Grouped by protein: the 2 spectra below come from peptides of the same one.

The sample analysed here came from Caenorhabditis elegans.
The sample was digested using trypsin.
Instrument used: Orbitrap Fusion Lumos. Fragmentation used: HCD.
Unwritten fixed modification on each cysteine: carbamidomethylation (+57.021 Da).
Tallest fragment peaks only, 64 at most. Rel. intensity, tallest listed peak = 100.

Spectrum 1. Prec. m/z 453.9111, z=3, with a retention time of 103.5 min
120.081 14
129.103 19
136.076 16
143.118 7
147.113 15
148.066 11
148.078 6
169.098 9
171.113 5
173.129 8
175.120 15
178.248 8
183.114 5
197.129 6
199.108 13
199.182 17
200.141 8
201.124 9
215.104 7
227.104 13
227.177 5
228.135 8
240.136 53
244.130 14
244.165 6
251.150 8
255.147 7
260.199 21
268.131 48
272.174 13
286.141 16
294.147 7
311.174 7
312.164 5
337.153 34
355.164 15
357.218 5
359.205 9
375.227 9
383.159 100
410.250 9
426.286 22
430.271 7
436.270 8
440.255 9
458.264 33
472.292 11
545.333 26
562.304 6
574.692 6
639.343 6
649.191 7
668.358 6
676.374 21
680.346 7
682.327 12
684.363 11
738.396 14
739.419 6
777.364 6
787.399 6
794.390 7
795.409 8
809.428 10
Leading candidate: KDTIPEMGLDLK
Probability correct: 99%
Peak labels:
  147.113 y1
  260.199 y2
  375.227 y3
  545.333 y5
  676.374 y6
  244.130 b2
  458.264 b4
  684.363 b6
  129.103 y1-H2O
  357.218 y3-H2O
  787.399 y7-H2O
  227.104 b2-NH3
  440.255 b4-H2O
  430.271 a4
  286.141 internal GLD

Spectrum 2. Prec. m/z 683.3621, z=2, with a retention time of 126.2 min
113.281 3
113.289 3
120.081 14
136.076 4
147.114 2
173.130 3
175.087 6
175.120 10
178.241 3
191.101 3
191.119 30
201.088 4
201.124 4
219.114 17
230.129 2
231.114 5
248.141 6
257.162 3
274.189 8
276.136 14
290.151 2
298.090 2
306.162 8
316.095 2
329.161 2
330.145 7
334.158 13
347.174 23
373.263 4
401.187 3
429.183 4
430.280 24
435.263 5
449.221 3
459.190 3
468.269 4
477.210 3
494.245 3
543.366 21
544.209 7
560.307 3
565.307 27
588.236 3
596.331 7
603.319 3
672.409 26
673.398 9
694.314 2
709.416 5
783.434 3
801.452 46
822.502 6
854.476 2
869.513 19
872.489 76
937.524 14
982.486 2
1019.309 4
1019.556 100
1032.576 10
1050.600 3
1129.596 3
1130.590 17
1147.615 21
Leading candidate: AFQFAEEIGVVR
Probability correct: 99%
Peak labels:
  175.120 y1
  274.189 y2
  373.263 y3
  430.280 y4
  543.366 y5
  672.409 y6
  801.452 y7
  872.489 y8
  1019.556 y9
  1147.615 y10
  219.114 b2
  347.174 b3
  494.245 b4
  257.162 y2-NH3
  783.434 y7-H2O
  854.476 y8-H2O
  1130.590 y10-NH3
  565.307 y10-H2O++
  329.161 b3-H2O
  330.145 b3-NH3
  191.119 a2
  201.088 internal AE
  248.141 internal FQ-CO
  276.136 internal FQ
  120.081 F immonium

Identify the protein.
Cystathionine beta-synthase cbs-1 (cbs-1, G5EFH8).

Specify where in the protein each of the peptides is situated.
AFQFAEEIGVVR (69-80), KDTIPEMGLDLK (226-237).

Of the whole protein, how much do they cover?
24 of 704 residues, which is 3%.